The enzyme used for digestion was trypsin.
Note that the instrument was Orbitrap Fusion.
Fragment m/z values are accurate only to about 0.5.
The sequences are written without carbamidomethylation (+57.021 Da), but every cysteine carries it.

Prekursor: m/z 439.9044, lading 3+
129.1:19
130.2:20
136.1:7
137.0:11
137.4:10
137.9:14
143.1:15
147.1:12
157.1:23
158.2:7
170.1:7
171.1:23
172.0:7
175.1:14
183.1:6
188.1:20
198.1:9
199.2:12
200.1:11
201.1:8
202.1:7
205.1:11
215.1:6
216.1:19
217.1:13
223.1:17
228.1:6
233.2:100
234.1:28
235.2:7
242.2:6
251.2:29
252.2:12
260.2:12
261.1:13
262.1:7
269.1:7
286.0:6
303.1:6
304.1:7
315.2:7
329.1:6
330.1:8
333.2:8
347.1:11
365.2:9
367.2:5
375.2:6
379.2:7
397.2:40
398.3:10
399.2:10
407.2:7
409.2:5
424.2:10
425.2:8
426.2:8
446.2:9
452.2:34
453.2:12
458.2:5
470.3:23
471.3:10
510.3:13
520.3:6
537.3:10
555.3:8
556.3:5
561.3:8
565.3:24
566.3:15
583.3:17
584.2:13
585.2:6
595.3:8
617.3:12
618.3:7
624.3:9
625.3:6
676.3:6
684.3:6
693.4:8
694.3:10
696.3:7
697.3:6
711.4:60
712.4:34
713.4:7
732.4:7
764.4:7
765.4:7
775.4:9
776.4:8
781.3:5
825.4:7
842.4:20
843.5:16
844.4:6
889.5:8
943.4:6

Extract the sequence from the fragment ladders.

The precursor at m/z 439.9044, charge 3+, has a neutral mass of 1316.691 Da.

y ladder from the C-terminus, baseline water + proton = 19.018:
y1 147.1: +128.1 = K/Q
y2 260.2: +113.1 = L/I
y3 397.2: +137.0 = H
y4 510.3: +113.1 = L/I
y5 624.3: +114.0 = N
y6 711.4: +87.1 = S
y7 842.4: +131.0 = M
y8 943.4: +101.0 = T
MH+ minus the last y ion: 374.3 = a gap that this step does not resolve

Reading from the N-terminal end, the b series starts at a proton (1.007):
b2 261.1: +260.1 = a gap (could be E + M, or F + L/I, or L/I + M(+15.99), or P + Y, in either order)
b3 375.2: +114.1 = N
b? 694.3: +319.1 = a gap (could be R + Y, in either order)

Reading, N- to C-terminus: [260.1 Da]NTMSNLHL(K/Q) (unresolved stretches are given as masses). I and L are not distinguished.

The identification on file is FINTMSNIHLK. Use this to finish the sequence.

260.1 = FI (calculated 260.152)
The peptide's calculated mass is 1316.691 Da.

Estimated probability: 99%
Peak assignments:
y1-H2O	129.1
y1	147.1
y3^2	199.2
a2	233.2
y2	260.2
b2	261.1
b3	375.2
y3-H2O	379.2
y3	397.2
y3 M+1	398.3
b8-H2O^2	452.2
b4-H2O	458.2
y4	510.3
y5	624.3
b6	694.3
y6	711.4
y6 M+1	712.4
y7	842.4
y8	943.4